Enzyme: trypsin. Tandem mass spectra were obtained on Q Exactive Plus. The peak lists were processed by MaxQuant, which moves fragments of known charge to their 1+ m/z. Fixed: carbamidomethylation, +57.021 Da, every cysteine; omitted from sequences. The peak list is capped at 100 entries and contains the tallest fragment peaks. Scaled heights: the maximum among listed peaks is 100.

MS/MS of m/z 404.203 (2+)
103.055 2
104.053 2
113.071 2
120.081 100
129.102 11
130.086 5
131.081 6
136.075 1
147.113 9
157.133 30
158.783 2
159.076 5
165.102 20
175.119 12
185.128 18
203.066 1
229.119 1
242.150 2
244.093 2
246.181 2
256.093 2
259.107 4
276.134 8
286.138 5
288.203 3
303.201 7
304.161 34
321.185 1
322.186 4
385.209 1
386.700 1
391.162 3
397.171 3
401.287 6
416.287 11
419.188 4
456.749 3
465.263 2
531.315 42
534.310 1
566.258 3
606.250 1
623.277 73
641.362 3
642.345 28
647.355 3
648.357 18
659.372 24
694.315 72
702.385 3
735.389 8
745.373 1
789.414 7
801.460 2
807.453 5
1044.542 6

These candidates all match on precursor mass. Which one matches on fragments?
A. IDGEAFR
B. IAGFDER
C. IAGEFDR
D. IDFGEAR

Pick B, IAGFDER. How many b and y ions does each candidate match? 5 for A, 8 for B, 6 for C and 3 for D.

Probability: 99%
Fragment assignments:
120.081: F immonium
157.133: a2
175.119: y1
185.128: b2
242.150: b3
276.134: int. AGF
304.161: y2
391.162: int. AGFD
419.188: y3
566.258: y4
606.250: y5-NH3
623.277: y5
694.315: y6